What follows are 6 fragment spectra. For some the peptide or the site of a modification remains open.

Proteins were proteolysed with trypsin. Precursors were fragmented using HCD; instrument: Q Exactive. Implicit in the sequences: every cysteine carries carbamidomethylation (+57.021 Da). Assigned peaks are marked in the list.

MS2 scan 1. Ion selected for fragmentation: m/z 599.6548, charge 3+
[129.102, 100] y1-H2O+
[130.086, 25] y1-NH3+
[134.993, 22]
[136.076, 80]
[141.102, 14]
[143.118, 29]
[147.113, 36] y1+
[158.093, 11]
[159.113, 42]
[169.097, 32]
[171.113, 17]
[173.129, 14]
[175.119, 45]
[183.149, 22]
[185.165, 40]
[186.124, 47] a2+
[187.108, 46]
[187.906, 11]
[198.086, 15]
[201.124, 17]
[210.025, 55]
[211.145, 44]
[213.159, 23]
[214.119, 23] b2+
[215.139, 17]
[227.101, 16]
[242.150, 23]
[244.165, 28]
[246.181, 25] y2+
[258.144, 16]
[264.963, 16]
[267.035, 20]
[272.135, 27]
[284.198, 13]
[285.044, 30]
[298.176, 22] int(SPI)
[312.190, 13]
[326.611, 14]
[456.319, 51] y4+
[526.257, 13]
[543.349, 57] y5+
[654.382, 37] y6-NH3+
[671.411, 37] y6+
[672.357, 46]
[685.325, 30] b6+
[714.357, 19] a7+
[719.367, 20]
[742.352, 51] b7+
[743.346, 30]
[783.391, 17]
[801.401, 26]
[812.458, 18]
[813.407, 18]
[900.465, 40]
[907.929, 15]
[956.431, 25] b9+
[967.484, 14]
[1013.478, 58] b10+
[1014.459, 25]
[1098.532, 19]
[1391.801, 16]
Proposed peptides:
1. VNERAN[Deamidated]GVDGLQSPIVK: highly likely
Modifications: deamidation on N6
Theoretical neutral mass: 1795.9428 Da
Error: -0.1 ppm
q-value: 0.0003
Precursor neutral mass: 1795.943 Da
Order taken from the database: V1-N2, E3-N6, V8-D9, P14-I15

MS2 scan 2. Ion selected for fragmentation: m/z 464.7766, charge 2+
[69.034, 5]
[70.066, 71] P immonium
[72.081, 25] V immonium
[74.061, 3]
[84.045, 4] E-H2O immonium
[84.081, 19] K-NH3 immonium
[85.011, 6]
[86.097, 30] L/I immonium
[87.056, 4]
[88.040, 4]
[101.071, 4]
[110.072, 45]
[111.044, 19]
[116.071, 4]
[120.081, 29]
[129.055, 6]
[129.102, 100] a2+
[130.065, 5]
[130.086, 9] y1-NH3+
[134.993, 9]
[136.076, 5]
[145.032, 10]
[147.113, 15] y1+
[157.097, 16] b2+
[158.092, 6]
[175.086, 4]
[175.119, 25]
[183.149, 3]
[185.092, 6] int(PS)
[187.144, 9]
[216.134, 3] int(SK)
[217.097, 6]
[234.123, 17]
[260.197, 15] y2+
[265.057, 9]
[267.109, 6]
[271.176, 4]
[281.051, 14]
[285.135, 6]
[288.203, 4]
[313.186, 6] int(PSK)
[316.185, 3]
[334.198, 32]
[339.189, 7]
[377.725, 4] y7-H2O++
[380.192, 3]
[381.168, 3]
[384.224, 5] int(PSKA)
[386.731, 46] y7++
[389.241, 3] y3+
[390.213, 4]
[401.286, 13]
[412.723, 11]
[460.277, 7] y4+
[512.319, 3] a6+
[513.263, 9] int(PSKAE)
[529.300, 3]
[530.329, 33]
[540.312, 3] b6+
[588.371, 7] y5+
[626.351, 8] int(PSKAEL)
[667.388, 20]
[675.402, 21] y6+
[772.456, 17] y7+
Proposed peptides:
1. GVPSKAELK: almost certain
Modifications: none
Theoretical neutral mass: 927.5389 Da
Error: -0.3 ppm
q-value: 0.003
Precursor neutral mass: 927.539 Da
Order taken from the database: G1-V2

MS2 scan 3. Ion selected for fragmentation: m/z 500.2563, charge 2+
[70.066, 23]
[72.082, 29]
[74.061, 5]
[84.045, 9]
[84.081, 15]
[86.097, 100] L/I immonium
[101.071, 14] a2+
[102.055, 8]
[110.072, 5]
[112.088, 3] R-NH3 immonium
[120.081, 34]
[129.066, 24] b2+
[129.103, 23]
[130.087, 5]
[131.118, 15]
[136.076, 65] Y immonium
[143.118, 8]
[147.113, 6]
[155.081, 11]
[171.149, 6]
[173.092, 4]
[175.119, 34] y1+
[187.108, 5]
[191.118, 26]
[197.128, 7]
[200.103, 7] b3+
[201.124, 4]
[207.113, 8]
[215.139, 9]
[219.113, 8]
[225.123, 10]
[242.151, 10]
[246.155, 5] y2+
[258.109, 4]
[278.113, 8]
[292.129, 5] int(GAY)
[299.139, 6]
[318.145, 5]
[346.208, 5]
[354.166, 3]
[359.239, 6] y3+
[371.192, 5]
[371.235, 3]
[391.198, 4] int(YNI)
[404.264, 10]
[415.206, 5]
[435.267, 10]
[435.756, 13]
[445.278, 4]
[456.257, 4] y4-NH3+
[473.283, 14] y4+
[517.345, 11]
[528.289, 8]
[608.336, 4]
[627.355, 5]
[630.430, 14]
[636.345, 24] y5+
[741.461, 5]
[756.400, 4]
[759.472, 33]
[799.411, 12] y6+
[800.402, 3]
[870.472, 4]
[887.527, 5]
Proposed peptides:
1. AGAYYNIAR at M+1: almost certain
Modifications: none
Theoretical neutral mass: 997.4981 Da
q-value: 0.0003
Precursor neutral mass: 998.498 Da (M+1 peak)
Order taken from the database: A1-G2

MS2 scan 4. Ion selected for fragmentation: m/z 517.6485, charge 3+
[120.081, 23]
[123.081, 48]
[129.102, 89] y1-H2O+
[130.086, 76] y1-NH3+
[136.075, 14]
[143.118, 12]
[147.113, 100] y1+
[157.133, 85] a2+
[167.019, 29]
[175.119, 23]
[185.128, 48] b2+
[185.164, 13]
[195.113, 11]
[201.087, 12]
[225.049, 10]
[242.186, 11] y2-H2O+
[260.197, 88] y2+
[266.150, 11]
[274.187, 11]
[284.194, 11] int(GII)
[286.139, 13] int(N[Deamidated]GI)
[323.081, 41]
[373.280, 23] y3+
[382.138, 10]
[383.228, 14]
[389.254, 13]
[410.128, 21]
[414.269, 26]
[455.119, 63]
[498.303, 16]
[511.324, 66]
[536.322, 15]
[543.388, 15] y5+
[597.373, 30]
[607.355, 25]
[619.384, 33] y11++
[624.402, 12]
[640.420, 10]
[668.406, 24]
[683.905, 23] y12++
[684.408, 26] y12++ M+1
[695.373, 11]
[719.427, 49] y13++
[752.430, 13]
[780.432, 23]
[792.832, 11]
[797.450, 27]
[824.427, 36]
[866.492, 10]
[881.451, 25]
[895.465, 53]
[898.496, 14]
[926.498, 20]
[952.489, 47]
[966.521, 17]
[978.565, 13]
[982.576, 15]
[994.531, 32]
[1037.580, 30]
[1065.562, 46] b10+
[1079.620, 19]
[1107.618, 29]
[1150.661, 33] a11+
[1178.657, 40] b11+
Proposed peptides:
1. IAEVRPQVN[Deamidated]GIILK: almost certain
Modifications: deamidation on N9
Theoretical neutral mass: 1549.9192 Da
Error: +2.9 ppm
Precursor neutral mass: 1549.924 Da
Order taken from the database: V4-N9

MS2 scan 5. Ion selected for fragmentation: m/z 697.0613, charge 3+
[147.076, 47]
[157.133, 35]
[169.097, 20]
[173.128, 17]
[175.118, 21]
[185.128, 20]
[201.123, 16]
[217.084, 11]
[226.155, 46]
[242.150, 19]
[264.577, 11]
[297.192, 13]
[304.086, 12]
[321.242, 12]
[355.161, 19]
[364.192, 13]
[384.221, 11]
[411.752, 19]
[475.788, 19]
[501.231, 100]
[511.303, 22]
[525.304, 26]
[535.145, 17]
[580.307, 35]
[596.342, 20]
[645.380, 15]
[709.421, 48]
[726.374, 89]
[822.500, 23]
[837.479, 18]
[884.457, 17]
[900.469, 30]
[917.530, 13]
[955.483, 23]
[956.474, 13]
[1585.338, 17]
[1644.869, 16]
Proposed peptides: not identified
Precursor neutral mass: 2088.162 Da

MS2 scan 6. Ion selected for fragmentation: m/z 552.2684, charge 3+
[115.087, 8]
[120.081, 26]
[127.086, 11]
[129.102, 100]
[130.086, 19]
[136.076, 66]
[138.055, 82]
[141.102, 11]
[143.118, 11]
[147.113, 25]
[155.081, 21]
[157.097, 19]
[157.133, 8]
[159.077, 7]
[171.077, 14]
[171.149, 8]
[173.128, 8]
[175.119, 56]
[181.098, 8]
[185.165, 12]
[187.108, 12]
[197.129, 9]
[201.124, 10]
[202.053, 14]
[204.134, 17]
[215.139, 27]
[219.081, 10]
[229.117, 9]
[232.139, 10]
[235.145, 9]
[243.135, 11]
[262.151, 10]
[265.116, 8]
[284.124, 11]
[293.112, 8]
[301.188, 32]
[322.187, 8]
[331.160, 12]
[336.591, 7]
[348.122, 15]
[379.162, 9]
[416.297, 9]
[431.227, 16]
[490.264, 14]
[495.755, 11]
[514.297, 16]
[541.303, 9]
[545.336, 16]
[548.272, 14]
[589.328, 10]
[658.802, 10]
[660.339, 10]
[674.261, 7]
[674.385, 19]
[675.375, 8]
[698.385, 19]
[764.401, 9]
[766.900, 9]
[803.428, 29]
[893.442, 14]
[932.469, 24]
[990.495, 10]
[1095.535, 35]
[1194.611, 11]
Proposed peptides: no confident match
Precursor neutral mass: 1653.783 Da